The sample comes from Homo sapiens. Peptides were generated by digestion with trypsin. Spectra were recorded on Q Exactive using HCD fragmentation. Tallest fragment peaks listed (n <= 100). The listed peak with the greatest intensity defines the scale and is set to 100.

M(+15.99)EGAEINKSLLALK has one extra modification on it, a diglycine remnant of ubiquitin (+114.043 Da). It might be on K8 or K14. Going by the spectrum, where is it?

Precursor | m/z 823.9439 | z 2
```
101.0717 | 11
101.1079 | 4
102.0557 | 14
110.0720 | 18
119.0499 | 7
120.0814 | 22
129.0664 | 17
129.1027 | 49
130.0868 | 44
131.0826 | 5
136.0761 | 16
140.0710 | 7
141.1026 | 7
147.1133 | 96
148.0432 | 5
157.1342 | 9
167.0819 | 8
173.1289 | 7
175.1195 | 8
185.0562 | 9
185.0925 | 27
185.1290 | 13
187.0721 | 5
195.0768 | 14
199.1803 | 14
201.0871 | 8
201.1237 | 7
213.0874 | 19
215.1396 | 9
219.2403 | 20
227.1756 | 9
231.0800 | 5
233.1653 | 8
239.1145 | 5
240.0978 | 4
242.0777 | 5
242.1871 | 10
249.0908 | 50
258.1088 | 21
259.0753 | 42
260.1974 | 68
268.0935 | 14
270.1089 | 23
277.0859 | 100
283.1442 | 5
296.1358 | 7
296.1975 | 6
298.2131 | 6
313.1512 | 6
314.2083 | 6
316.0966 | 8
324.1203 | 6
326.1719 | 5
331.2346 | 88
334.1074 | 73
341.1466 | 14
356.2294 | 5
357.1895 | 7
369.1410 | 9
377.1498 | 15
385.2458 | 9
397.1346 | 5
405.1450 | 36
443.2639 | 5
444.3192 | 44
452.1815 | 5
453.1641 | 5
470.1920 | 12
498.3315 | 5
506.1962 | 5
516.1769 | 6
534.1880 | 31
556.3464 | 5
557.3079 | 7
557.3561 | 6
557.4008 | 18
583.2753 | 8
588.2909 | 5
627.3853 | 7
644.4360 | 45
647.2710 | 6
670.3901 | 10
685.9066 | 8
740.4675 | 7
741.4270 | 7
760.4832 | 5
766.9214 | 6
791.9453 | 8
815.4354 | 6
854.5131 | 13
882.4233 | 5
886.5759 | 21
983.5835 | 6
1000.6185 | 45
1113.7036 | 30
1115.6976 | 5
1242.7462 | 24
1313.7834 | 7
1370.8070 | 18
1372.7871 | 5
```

Answer: K8 (M(+15.99)EGAEINK(+114.04)SLLALK). Looking at y1 at 147.1133, y2 at 260.1974 and y3 at 331.2346, the match is with K8, not with K14.

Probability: 0.99
Assigned peaks: 147.1133 = y1 | 260.1974 = y2 | 331.2346 = y3 | 444.3192 = y4 | 557.4008 = y5 | 644.4360 = y6 | 886.5759 = y7 | 1000.6185 = y8 | 1113.7036 = y9 | 557.3561 = y9 2+ | 1242.7462 = y10 | 1313.7834 = y11 | 1370.8070 = y12 | 685.9066 = y12 2+ | 277.0859 = b2 | 334.1074 = b3 | 405.1450 = b4 | 534.1880 = b5 | 647.2710 = b6 | 129.1027 = y1-H2O | 130.0868 = y1-NH3 | 242.1871 = y2-H2O | 314.2083 = y3-NH3 | 983.5835 = y8-NH3 | 741.4270 = y13-H2O 2+ | 213.0874 = b2-CH4SO | 259.0753 = b2-H2O | 270.1089 = b3-CH4SO | 316.0966 = b3-H2O | 341.1466 = b4-CH4SO | 470.1920 = b5-CH4SO | 516.1769 = b5-H2O | 583.2753 = b6-CH4SO | 249.0908 = a2 | 377.1498 = a4 | 506.1962 = a5 | 791.9453 = precursor-CH4SO 2+ | 815.4354 = precursor-NH3 2+ | 101.0717 = int. GA-CO | 129.0664 = int. GA | 157.1342 = int. LA-CO | 173.1289 = int. SL-CO | 185.1290 = int. LA | 187.0721 = int. EG | 199.1803 = int. LL-CO | 201.0871 = int. AE | 201.1237 = int. SL | 227.1756 = int. LL | 240.0978 = int. EGA-H2O | 258.1088 = int. EGA | 298.2131 = int. LLA | 357.1895 = int. NK(+114.04) | 385.2458 = int. SLLA | 443.2639 = int. K(+114.04)SL | 556.3464 = int. K(+114.04)SLL | 557.3079 = int. INK(+114.04)S | 101.1079 = imm K | 102.0557 = imm E